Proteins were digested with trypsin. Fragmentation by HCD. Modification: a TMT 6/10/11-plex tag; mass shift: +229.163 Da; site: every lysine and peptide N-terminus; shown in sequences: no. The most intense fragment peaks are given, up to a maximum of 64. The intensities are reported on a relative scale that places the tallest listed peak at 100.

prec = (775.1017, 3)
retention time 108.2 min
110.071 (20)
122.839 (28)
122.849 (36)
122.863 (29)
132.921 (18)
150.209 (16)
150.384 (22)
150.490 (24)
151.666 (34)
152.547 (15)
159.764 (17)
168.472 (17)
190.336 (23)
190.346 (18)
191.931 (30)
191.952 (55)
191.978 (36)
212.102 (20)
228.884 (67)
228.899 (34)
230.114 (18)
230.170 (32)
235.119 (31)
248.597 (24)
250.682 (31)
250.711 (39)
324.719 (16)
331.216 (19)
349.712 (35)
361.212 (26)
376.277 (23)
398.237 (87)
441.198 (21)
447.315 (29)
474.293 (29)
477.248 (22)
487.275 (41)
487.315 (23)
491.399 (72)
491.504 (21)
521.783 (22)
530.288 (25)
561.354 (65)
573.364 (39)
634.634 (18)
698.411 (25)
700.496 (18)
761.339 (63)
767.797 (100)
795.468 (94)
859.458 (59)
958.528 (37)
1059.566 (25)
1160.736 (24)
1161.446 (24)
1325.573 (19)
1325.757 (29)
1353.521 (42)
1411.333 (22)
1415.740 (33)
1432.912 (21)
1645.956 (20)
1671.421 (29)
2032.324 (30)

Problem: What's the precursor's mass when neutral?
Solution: 2322.283 Da [(m/z − 1.00728) × 3].

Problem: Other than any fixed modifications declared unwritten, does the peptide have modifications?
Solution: No reportable modification.

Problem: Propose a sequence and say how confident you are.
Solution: {"MIVNGDVTQIDLPHNAK": 0.99}

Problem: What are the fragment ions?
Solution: y1+ = 376.277, y2+ = 447.315, y3+ = 561.354, y4+ = 698.411, y4++ = 349.712, y5+ = 795.468, y5++ = 398.237, b1+ = 361.212, b2+ = 474.293, b3+ = 573.364, b6+ = 859.458, b7+ = 958.528, b8+ = 1059.566, b11+ = 1415.740, immonium H = 110.071, intact tag = 230.170

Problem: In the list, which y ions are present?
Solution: y1, y2, y3, y4 and y5.

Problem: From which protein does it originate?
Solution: PhoH-like protein (E6L36_07065, A0A179ZYC4), residues 260 to 276; the same sequence is also encoded elsewhere (other genes: 1).

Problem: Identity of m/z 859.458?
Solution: At m/z 859.458 the ion is b6+, which denotes the first 6 residues (MIVNGD), charge 1+.

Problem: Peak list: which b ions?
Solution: b1, b2, b3, b6, b7, b8 and b11.